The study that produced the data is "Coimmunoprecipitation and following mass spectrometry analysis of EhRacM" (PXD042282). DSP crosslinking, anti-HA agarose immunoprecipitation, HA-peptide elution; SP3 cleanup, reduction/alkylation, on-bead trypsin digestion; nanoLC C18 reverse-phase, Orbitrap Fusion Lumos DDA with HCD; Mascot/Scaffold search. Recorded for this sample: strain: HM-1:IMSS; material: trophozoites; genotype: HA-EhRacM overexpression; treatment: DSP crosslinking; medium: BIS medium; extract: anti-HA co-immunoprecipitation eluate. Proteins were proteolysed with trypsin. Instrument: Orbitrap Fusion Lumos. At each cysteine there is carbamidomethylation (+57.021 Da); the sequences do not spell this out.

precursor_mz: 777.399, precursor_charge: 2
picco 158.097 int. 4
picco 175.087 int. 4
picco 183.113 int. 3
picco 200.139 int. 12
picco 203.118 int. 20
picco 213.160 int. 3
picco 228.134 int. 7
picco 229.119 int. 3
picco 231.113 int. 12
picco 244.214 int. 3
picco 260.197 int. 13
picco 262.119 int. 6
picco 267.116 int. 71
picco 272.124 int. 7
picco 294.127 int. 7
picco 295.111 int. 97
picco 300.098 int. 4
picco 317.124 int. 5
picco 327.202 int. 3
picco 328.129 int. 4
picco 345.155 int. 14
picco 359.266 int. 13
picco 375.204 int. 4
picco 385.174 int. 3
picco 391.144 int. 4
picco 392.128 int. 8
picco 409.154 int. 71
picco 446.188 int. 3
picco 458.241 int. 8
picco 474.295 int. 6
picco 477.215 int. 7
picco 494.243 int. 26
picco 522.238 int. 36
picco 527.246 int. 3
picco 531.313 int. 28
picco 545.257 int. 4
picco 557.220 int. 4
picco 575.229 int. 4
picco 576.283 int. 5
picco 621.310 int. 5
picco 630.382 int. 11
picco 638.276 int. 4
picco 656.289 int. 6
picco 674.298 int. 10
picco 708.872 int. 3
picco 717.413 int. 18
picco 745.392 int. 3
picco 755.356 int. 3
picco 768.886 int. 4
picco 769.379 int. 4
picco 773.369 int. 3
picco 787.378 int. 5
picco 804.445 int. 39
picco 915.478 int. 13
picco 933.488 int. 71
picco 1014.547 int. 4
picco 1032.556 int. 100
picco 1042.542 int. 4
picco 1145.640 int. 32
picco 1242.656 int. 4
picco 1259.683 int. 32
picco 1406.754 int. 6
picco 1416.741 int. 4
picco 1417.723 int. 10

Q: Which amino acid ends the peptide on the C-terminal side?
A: That is lysine (K).

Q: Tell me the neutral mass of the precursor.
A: It comes to 1552.783 Da, via (m/z − 1.00728) × 2.

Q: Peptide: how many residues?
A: 14 residues.

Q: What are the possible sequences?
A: M(ox)FNIVESSVGDVLK
ID confidence: 99%

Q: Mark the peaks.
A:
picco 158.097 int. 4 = unknown
picco 175.087 int. 4 = unknown
picco 183.113 int. 3 = unknown
picco 200.139 int. 12 = int. NI-CO
picco 203.118 int. 20 = unknown
picco 213.160 int. 3 = int. IV
picco 228.134 int. 7 = int. NI
picco 229.119 int. 3 = int. VE
picco 231.113 int. 12 = b2-CH4SO
picco 244.214 int. 3 = unknown
picco 260.197 int. 13 = y2
picco 262.119 int. 6 = int. FN
picco 267.116 int. 71 = a2
picco 272.124 int. 7 = int. VGD
picco 294.127 int. 7 = unknown
picco 295.111 int. 97 = b2
picco 300.098 int. 4 = unknown
picco 317.124 int. 5 = unknown
picco 327.202 int. 3 = int. NIV
picco 328.129 int. 4 = unknown
picco 345.155 int. 14 = b3-CH4SO
picco 359.266 int. 13 = y3
picco 375.204 int. 4 = int. FNI
picco 385.174 int. 3 = unknown
picco 391.144 int. 4 = b3-H2O
picco 392.128 int. 8 = b3-NH3
picco 409.154 int. 71 = b3
picco 446.188 int. 3 = unknown
picco 458.241 int. 8 = y9-H2O^2
picco 474.295 int. 6 = y4
picco 477.215 int. 7 = unknown
picco 494.243 int. 26 = a4
picco 522.238 int. 36 = b4
picco 527.246 int. 3 = unknown
picco 531.313 int. 28 = y5
picco 545.257 int. 4 = unknown
picco 557.220 int. 4 = unknown
picco 575.229 int. 4 = unknown
picco 576.283 int. 5 = unknown
picco 621.310 int. 5 = b5
picco 630.382 int. 11 = y6
picco 638.276 int. 4 = unknown
picco 656.289 int. 6 = unknown
picco 674.298 int. 10 = unknown
picco 708.872 int. 3 = unknown
picco 717.413 int. 18 = y7
picco 745.392 int. 3 = unknown
picco 755.356 int. 3 = unknown
picco 768.886 int. 4 = prec-NH3^2
picco 769.379 int. 4 = unknown
picco 773.369 int. 3 = unknown
picco 787.378 int. 5 = unknown
picco 804.445 int. 39 = y8
picco 915.478 int. 13 = y9-H2O
picco 933.488 int. 71 = y9
picco 1014.547 int. 4 = y10-H2O
picco 1032.556 int. 100 = y10
picco 1042.542 int. 4 = unknown
picco 1145.640 int. 32 = y11
picco 1242.656 int. 4 = y12-NH3
picco 1259.683 int. 32 = y12
picco 1406.754 int. 6 = y13
picco 1416.741 int. 4 = unknown
picco 1417.723 int. 10 = unknown

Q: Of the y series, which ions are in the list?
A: y2, y3, y4, y5, y6, y7, y8, y9, y10, y11, y12 and y13.

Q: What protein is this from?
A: Type A flavoprotein, putative (EHI_096710, B1N2F9), residues 294 to 307.

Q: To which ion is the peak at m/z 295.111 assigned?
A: For m/z 295.111, the assignment is b2: the first 2 residues (MF), charge 1+.

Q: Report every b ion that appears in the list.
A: b2, b3, b4 and b5.